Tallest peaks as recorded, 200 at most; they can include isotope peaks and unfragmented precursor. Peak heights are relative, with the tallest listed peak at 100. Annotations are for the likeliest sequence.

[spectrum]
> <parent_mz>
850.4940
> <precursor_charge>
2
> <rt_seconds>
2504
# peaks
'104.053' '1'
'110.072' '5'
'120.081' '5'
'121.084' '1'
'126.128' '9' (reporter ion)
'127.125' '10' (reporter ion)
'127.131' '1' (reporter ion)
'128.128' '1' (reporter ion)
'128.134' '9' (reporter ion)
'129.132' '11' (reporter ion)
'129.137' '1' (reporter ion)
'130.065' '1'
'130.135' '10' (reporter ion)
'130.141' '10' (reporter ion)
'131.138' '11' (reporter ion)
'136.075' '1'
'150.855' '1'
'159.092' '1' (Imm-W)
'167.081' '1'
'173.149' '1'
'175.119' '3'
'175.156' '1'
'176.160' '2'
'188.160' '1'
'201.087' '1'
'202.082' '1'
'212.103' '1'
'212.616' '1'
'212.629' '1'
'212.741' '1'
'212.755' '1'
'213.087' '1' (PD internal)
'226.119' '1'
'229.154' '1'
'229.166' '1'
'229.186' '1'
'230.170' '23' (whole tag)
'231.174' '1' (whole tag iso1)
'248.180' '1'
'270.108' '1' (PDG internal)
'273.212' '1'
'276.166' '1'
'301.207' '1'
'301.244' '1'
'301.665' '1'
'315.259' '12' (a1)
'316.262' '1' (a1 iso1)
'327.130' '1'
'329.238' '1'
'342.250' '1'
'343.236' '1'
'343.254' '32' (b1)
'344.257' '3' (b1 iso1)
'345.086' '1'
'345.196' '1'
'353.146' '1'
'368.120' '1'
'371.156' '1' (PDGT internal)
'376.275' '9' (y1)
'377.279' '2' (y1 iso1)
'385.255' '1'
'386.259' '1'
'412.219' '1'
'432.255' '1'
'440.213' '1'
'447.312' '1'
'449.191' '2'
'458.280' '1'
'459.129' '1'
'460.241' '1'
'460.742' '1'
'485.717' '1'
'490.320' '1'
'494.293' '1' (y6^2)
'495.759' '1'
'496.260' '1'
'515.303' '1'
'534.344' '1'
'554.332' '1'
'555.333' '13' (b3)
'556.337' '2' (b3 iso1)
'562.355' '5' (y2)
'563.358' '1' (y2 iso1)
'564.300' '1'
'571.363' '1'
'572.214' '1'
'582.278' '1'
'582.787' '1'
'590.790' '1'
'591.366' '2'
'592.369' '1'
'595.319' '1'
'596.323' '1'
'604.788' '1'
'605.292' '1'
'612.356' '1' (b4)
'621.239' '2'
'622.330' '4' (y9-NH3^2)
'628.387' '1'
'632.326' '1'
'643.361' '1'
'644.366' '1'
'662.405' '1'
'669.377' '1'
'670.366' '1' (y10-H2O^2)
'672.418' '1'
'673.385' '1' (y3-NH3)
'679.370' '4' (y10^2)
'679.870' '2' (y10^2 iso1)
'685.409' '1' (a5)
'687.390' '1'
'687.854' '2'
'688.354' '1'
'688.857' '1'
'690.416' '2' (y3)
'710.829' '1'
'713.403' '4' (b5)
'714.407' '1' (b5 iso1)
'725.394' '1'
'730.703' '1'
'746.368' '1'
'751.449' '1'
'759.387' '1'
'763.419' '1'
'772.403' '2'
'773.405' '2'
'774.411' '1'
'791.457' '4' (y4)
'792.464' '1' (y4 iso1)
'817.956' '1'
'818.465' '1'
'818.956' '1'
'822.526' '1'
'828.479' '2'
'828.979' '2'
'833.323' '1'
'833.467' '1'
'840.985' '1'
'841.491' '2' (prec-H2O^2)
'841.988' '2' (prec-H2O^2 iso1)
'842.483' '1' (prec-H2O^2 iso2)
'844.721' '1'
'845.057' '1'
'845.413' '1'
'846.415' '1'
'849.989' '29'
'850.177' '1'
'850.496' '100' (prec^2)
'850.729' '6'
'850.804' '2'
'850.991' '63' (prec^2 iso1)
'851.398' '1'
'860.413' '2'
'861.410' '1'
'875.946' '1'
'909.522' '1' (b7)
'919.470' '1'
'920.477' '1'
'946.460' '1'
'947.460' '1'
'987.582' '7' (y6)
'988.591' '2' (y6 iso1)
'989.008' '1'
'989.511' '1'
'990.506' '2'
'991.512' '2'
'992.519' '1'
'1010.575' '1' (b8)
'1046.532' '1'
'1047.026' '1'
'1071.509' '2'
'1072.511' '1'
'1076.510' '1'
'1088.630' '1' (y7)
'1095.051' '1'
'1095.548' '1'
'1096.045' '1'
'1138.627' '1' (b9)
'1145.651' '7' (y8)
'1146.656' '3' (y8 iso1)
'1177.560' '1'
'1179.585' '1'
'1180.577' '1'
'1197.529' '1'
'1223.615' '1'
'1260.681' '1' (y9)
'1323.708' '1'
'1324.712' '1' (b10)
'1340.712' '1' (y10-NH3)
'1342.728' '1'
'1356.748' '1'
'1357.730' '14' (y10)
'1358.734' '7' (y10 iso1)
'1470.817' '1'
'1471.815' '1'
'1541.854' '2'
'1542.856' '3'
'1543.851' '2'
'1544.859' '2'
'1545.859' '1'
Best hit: [TMT6plex]-LPDGTPVTQWK[TMT6plex] (prob. 0.99)
Chemical formula: C73[13C]8H128N16[15N]2O21
Bonds covered: 9 of 10
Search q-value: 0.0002
Source protein: Aminopeptidase (DQK91_10095, A0A6P1ZL25)
Organism: Oceanidesulfovibrio marinus
Measured neutral mass: 1698.973 Da

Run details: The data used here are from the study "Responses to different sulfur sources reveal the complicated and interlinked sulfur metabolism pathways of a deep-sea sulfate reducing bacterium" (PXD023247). The analysed material came from Oceanidesulfovibrio marinus. Recorded for this sample: run type: fraction series; strain: CS1; material: cells. Digested with trypsin. Instrument: Q Exactive Plus, HCD.